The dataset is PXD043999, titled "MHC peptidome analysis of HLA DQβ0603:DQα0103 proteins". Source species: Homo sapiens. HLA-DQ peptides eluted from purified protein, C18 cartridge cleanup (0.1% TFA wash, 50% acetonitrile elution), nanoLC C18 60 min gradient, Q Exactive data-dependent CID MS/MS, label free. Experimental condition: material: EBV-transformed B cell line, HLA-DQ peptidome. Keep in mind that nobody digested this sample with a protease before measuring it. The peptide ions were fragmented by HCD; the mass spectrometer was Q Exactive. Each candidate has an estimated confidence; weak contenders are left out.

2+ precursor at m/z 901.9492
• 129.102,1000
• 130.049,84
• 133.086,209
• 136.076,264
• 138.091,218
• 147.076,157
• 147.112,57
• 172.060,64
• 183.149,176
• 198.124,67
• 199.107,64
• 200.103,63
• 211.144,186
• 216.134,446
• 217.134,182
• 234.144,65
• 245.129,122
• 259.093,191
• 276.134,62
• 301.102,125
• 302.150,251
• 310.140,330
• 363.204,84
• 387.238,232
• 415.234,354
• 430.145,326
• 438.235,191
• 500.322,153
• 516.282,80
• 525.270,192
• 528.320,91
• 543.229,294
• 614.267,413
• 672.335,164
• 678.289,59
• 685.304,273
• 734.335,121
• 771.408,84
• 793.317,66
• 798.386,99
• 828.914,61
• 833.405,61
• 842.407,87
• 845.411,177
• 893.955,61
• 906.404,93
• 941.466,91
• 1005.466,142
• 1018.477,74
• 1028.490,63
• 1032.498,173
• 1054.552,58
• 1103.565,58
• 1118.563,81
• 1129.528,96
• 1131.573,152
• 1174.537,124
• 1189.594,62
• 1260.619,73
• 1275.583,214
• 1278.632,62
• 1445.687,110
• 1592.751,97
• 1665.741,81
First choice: IPFGITSNSDVFSKYQ
Reliability: 0.99
Elemental formula: C83H123N19O26
Calculated monoisotopic mass: 1801.8887 Da
Error: -2.7 ppm
Organism: Homo sapiens
Precursor neutral mass: 1801.884 Da
Identified fragments: y1-NH3 130.049; imm Y 136.076; y1 147.076; a2 183.149; b2 211.144; PFG internal 302.150; y2 310.140; FSK internal 363.204; a4 387.238; b4 415.234; y3 438.235; a5 500.322; PFGIT internal 516.282; y4 525.270; b5 528.320; y5 672.335; y6 771.408; b15²⁺ 828.914; y15²⁺ 845.411; b10 1032.498; b11 1131.573; y10 1174.537; b12-H2O 1260.619; y11 1275.583; b12 1278.632; y13 1445.687; y14 1592.751